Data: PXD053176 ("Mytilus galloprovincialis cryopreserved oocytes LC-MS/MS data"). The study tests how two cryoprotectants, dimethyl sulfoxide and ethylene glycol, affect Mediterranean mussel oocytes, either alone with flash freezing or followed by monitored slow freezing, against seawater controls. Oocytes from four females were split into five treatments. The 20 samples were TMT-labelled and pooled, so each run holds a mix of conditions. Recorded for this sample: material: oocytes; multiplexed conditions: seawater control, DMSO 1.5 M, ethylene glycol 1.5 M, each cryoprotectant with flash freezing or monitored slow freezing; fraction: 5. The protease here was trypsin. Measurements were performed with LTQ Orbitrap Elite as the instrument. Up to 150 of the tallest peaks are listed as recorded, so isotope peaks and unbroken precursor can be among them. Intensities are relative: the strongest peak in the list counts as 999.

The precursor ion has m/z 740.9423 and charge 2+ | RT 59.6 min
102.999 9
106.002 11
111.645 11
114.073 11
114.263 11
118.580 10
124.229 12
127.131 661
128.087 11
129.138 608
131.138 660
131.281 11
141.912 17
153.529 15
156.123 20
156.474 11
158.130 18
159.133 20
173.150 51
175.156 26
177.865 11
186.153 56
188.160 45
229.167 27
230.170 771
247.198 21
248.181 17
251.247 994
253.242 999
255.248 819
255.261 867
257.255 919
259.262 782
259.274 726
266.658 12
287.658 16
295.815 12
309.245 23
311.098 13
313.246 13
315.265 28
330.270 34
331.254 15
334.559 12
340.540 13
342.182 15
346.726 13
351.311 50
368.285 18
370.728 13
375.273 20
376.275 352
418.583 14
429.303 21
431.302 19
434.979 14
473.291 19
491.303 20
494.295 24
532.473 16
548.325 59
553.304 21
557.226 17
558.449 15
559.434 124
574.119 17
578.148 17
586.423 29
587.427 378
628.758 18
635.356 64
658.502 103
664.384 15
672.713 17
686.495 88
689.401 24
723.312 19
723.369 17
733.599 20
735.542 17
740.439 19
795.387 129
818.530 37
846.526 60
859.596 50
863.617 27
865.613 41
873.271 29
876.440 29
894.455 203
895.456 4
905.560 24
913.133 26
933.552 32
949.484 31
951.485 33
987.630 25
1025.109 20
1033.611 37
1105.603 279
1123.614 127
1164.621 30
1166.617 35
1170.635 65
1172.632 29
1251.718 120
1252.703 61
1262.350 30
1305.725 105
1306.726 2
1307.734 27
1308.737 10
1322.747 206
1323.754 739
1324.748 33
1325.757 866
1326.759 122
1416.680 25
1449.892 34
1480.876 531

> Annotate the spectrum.
reporter = 127.131 | reporter = 129.138 | reporter = 131.138 | tag ion = 230.170 | y(1) = 376.275 | y(2)-H2O = 473.291 | y(2) = 491.303 | y(3) = 548.325 | b(6)^2+ = 553.304 | a(1) = 559.434 | b(1) = 587.427 | y(4) = 635.356 | a(2) = 658.502 | b(2) = 686.495 | y(5) = 795.387 | a(3) = 818.530 | b(3) = 846.526 | y(6)-H2O = 876.440 | y(6) = 894.455 | y(6) 13C = 895.456 | a(4) = 905.560 | b(4) = 933.552 | b(6) = 1105.603 | parent = 1480.876

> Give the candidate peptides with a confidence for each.
[+229.1629]-K[+229.1629]VC[+57.0215]SGDK[+229.1629] [confident, 99%]

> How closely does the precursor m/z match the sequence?
Error +0.9 ppm vs. calculated m/z 740.9417.